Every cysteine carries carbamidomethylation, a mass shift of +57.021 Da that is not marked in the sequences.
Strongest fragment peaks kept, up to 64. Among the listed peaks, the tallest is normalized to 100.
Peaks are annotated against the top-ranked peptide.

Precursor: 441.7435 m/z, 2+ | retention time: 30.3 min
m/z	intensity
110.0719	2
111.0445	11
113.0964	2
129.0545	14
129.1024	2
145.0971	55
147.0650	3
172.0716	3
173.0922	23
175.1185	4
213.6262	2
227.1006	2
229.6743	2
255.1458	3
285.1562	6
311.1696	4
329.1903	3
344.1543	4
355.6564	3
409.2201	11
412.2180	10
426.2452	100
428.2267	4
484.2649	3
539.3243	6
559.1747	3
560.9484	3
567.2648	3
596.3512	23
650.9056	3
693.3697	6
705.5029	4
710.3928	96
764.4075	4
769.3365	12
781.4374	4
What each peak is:
175.1185: y1
329.1903: y3
426.2452: y4
213.6262: y4++
539.3243: y5
596.3512: y6
710.3928: y7
781.4374: y8
173.0922: b2
344.1543: b4
255.1458: y2-NH3
409.2201: y4-NH3
693.3697: y7-NH3
764.4075: y8-NH3
145.0971: a2
172.0716: internal-NG
285.1562: internal-NGL
Peptide: TANGLPGPR (secure)
Chemical formula: C37H63N13O12; Explained intensity: 80%; From protein: GAS2-like protein 1 (GAS2L1, Q99501); Position in protein: 586-594; Measured neutral mass: 881.472 Da; Order not shown by the fragments: G7-P8

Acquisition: Taxon: Homo sapiens. Digestion of the proteins employed trypsin. Fragmentation technique: HCD.